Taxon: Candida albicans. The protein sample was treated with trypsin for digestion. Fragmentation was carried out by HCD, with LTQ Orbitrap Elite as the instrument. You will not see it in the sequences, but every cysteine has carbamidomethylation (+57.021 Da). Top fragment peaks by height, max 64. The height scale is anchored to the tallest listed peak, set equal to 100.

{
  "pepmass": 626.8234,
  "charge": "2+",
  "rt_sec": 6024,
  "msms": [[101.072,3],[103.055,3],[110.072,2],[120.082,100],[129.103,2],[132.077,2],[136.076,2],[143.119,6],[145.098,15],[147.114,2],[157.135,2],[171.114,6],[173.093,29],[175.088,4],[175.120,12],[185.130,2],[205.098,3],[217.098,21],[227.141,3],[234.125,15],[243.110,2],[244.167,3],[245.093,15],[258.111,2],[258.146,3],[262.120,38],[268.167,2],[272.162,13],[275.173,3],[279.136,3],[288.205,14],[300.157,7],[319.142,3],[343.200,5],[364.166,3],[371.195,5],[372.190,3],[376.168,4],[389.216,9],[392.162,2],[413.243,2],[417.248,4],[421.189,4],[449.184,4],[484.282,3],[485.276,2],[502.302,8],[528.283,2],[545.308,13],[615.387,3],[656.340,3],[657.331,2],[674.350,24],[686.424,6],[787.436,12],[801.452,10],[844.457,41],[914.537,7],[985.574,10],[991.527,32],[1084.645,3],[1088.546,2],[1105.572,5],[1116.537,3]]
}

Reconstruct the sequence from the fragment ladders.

With a charge of 2+, the precursor at m/z 626.8234 amounts to 1251.632 Da as a neutral molecule.

With water plus a proton (19.018) as the starting point, the y ladder from the C-terminus reads:
y1 175.120: +156.102 = R
y2 288.205: +113.085 = L/I
y3 417.248: +129.043 = E
y4 545.308: +128.060 = Q
y5 674.350: +129.042 = E
y6 787.436: +113.086 = L/I
y7 844.457: +57.021 = G
y8 991.527: +147.070 = F
y9 1105.572: +114.045 = N
The last y ion falls 147.07 short of MH+, which corresponds to F

FNFGLEQEIR is the matched peptide, and its calculated mass is 1251.625 Da. Note that the steps do not separate L from I.

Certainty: very strong, 99%
Peak annotations: y1 = 175.120 | y2 = 288.205 | y3 = 417.248 | y4 = 545.308 | y5 = 674.350 | y6 = 787.436 | y7 = 844.457 | y8 = 991.527 | y9 = 1105.572 | b2 = 262.120 | y4-17 = 528.283 | y5-18 = 656.340 | y5-17 = 657.331 | y9-17 = 1088.546 | b2-17 = 245.093 | b3-17 = 392.162 | b4-17 = 449.184 | a2 = 234.125 | internal GL-28 = 143.119 | internal GL = 171.114 | internal FG = 205.098 | internal EQ = 258.111 | internal GLE = 300.157 | internal NFG = 319.142 | internal LEQ = 371.195 | imm. Q = 101.072 | imm. F = 120.082